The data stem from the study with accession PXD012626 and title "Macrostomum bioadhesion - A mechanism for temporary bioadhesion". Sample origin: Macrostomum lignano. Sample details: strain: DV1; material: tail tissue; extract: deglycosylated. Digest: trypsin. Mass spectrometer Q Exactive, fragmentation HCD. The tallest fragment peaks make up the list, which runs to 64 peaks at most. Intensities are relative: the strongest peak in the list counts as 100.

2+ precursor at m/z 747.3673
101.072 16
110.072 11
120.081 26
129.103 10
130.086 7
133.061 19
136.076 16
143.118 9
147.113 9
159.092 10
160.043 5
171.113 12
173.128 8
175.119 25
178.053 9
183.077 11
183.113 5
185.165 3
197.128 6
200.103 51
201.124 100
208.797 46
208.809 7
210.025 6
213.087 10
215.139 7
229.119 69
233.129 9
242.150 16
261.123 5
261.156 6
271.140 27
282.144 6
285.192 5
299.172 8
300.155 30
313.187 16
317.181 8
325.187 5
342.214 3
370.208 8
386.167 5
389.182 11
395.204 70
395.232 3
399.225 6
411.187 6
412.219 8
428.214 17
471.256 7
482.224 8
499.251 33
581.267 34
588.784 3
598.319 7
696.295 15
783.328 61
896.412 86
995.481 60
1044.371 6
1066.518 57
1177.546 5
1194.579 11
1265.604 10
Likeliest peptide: DIAQAVISDADGYR
Reliability: 0.99
Elemental formula: C63H100N18O24
Precursor error: +2.9 ppm
Matched intensity: 74%
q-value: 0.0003
Neutral mass: 1492.720 Da
Fragment matches: immonium Q = 101.07; immonium Y = 136.08; internal-AV-CO = 143.12; internal-AV = 171.11; y1 = 175.12; internal-AQ = 200.10; a2 = 201.12; b2 = 229.12; internal-AQA = 271.14; b3-H2O = 282.14; internal-QAV = 299.17; b3 = 300.16; internal-IAQ = 313.19; internal-AQAV = 370.21; y3 = 395.20; b4-NH3 = 411.19; b4 = 428.21; a5 = 471.26; b5-NH3 = 482.22; b5 = 499.25; y5 = 581.27; y11-H2O++ = 588.78; b6 = 598.32; y6 = 696.30; y7 = 783.33; y8 = 896.41; y9 = 995.48; y10 = 1066.52; y11-NH3 = 1177.55; y11 = 1194.58; y12 = 1265.60